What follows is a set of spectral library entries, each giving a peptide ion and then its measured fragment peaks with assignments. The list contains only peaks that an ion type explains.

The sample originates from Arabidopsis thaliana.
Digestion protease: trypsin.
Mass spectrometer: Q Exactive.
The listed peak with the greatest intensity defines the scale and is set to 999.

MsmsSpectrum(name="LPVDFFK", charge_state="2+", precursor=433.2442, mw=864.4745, data=[(147.1125, 117, "y_1"), (169.1334, 184, "int. PV-CO"), (183.1490, 66, "a_2"), (197.1276, 86, "int. PV"), (211.1445, 56, "b_2"), (215.1020, 15, "int. VD"), (235.1068, 27, "int. DF-CO"), (263.1022, 59, "int. DF"), (294.1803, 143, "y_2"), (312.1547, 236, "int. PVD"), (362.1696, 55, "int. VDF"), (376.7018, 999, "y_6 2+"), (441.2497, 170, "y_3"), (459.2224, 150, "int. PVDF"), (509.2379, 22, "int. VDFF"), (556.2758, 374, "y_4"), (606.2919, 37, "int. PVDFF"), (655.3432, 444, "y_5"), (752.3963, 591, "y_6")])
Probability: 99%

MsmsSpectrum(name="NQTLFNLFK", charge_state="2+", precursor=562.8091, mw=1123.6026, data=[(147.1127, 204, "y_1"), (226.0820, 274, "b_2-NH3"), (243.1088, 291, "b_2"), (294.1816, 182, "y_2"), (375.2028, 144, "int. LFN"), (521.3105, 247, "y_4"), (668.3787, 579, "y_5"), (781.4546, 457, "y_6"), (882.5047, 999, "y_7")])
Probability: 99%

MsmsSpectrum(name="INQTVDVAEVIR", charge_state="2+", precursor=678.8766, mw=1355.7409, data=[(175.1200, 207, "y_1"), (183.1127, 112, "int. TV-H2O"), (200.1390, 62, "a_2"), (201.1235, 103, "int. TV"), (211.1084, 91, "b_2-NH3"), (228.1340, 291, "b_2"), (243.1095, 165, "int. NQ"), (288.2029, 52, "y_2"), (328.1968, 55, "a_3"), (339.1662, 59, "b_3-NH3"), (356.1933, 110, "b_3"), (387.2727, 116, "y_3"), (439.2293, 70, "b_4-H2O"), (457.2402, 103, "b_4"), (516.3124, 94, "y_4"), (556.3119, 278, "b_5"), (587.3508, 406, "y_5"), (613.3251, 58, "y_11-H2O 2+"), (686.4196, 337, "y_6"), (801.4455, 999, "y_7"), (900.5140, 679, "y_8"), (983.5430, 50, "y_9-H2O"), (1001.5588, 908, "y_9"), (1112.5919, 148, "y_10-NH3")])
Probability: 99%